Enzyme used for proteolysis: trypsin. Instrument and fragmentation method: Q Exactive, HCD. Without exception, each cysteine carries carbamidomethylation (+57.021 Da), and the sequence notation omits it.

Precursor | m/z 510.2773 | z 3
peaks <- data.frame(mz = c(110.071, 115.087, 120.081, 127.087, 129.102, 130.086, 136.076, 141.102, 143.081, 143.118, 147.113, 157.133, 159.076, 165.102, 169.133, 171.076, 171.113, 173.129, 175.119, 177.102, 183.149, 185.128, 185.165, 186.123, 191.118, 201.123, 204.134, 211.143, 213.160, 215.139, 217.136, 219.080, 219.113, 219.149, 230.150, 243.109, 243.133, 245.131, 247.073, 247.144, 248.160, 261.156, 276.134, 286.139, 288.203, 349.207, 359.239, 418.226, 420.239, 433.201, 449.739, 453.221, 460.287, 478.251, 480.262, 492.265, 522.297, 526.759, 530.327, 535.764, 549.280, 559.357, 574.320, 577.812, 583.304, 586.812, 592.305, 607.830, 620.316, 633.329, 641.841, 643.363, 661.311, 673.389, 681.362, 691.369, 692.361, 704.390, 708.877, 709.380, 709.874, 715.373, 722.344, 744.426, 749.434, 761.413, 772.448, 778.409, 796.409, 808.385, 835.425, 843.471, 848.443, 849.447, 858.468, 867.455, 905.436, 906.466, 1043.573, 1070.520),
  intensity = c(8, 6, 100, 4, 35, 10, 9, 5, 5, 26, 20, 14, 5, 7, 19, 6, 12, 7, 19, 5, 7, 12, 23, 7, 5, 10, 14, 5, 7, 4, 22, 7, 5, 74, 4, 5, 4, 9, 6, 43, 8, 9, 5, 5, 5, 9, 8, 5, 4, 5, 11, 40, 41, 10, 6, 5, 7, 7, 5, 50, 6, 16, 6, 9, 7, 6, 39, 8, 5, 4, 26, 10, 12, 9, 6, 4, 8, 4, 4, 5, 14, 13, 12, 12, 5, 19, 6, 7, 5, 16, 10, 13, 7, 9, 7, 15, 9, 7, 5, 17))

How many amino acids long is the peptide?
15 residues in total.

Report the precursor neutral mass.
A neutral mass of 1527.810 Da follows from (m/z − 1.00728) × 3.

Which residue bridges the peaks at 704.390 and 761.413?
The distance between the peaks is 57.023, which fits the residue mass of glycine (G), 57.021.

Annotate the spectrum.
- 147.11: y1 +K
- 248.16: y2 +T
- 349.21: y3 +T
- 704.39: y7
- 761.41: y8 +G
- 449.74: y9++ +H
- 478.25: y10++ +G
- 1070.52: y11 +N(+0.98)
- 535.76: y11++
- 592.31: y12++ +I
- 641.84: y13++ +V
- 715.37: y14++ +F
- 247.14: b2 +VF
- 574.32: b5 +VIN(+0.98)
- 129.10: y1-H2O
- 130.09: y1-NH3
- 230.15: y2-H2O
- 526.76: y11-H2O++
- 583.30: y12-H2O++
- 633.33: y13-NH3++
- 219.15: a2
- 157.13: internal IA-CO
- 185.13: internal IA
- 185.17: internal VI-CO
- 213.16: internal VI
- 286.14: internal IN(+0.98)G
- 110.07: imm. H
- 120.08: imm. F

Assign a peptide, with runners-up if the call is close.
1) VFVIN(+0.98)GHGGNIATTK - 99%